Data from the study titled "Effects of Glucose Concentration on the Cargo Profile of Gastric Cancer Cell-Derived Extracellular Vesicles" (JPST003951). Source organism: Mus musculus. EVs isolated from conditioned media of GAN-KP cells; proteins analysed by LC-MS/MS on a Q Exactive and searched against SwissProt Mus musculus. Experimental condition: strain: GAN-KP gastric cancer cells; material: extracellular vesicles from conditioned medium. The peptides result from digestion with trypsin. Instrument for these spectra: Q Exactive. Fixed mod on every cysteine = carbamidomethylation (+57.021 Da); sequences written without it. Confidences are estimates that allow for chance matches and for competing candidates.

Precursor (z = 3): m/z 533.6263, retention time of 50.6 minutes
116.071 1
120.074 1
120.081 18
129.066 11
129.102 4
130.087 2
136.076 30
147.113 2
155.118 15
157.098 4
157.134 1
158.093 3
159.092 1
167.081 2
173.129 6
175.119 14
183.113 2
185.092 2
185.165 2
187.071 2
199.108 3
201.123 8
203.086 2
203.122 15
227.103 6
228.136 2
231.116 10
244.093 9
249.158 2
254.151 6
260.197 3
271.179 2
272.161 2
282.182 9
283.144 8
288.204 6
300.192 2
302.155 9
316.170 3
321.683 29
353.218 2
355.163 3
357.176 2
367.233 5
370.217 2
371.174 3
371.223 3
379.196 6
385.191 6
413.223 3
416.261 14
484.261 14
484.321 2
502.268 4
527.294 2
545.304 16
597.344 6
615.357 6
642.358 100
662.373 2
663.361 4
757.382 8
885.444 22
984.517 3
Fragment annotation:
int. GA: 129.066
int. VG-CO: 129.102
int. VG: 157.098
y1-NH3: 158.093
int. LS-CO: 173.129
y1: 175.119
int. LS-H2O: 183.113
int. AD: 187.071
int. PE-CO: 199.108
int. LS: 201.123
int. MA: 203.086
a2: 203.122
int. PE: 227.103
int. VGA: 228.136
b2: 231.116
int. GAD: 244.093
int. ALS-H2O: 254.151
y2-NH3: 271.179
int. ALS: 272.161
int. SLV-H2O: 282.182
y2: 288.204
int. SLV: 300.192
b3: 302.155
int. MAL: 316.170
y5++: 321.683
int. PEQ: 355.163
y6++: 379.196
y3: 416.261
b5-H2O: 484.261
b5: 502.268
y4-H2O: 527.294
y4: 545.304
b6-H2O: 597.344
b6: 615.357
y5: 642.358
y6: 757.382
y8: 885.444
y9: 984.517
Interpretation: VMALSLVGADPEQLR 0.99
Molecular formula: C69H119N19O22S | Monoisotopic mass: 1597.8498 Da | Mass error: +4.6 ppm | Share of listed intensity explained: 75% | Cleavages seen: 11 of 14 | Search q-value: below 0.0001 | Protein: Collagen alpha-1(VII) chain (Col7a1, Q63870)